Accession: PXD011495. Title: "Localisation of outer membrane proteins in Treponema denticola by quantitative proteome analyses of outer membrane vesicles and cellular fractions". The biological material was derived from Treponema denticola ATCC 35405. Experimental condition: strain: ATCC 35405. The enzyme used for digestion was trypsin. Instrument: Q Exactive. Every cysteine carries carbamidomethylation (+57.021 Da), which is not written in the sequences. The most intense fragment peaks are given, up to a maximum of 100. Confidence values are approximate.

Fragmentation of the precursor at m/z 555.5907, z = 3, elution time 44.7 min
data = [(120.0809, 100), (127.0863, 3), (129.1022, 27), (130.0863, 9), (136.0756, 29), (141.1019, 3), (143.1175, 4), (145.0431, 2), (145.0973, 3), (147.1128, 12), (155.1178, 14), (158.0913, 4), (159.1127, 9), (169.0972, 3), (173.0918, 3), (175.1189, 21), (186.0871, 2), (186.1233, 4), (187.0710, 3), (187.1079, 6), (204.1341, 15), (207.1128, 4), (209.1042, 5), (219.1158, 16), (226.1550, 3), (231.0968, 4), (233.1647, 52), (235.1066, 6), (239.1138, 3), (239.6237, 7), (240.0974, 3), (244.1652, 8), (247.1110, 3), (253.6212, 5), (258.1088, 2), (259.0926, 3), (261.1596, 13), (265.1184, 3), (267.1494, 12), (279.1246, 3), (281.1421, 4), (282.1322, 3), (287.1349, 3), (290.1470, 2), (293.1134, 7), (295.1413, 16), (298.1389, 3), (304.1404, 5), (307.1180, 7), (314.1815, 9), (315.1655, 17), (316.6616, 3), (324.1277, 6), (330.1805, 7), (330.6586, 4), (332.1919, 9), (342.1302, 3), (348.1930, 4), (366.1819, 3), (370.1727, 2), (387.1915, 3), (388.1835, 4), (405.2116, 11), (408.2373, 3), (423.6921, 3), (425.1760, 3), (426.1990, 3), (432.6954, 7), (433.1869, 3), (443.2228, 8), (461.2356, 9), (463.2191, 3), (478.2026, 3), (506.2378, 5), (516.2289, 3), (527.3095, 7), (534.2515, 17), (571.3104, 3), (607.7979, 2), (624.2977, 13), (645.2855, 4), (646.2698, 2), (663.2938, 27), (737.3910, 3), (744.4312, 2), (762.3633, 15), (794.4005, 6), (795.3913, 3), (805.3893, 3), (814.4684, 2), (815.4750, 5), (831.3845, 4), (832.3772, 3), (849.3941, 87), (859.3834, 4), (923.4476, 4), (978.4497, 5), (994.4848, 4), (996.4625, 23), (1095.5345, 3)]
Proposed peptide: M(ox)VDAHTAEGLYEQGK
ID confidence: 99%
Molecular formula: C70H109N19O26S | Theoretical neutral mass: 1663.7512 Da | Precursor error: -0.5 ppm | Share of listed intensity explained: 25% | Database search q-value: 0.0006 | Measured neutral mass: 1663.750 Da | Order not fixed by the main ion series: M1-V2, D3-H5, G9-L10
Peak annotations: y1 = 147.1128 | y2 = 204.1341 | y3 = 332.1919 | y4 = 461.2356 | y5 = 624.2977 | y7 = 794.4005 | y8 = 923.4476 | y9 = 994.4848 | y10 = 1095.5345 | b2 = 247.1110 | y1-H2O = 129.1022 | y1-NH3 = 130.0863 | y2-H2O = 186.1233 | y2-NH3 = 187.1079 | y3-H2O = 314.1815 | y3-NH3 = 315.1655 | y4-H2O = 443.2228 | y5-NH3++ = 304.1404 | y11-H2O++ = 607.7979 | b3-CH4SO = 298.1389 | b5-CH4SO = 506.2378 | a2 = 219.1158 | imm(Y) = 136.0756
Another precursor seems to contribute: IFSVEETER/2 at m/z 555.28, with y1 = 175.1189 | b2 = 261.1596 | b3 = 348.1930 | y3 = 405.2116 | y4 = 534.2515 | y5 = 663.2938 | y6 = 762.3633 | y7 = 849.3941 | y8 = 996.4625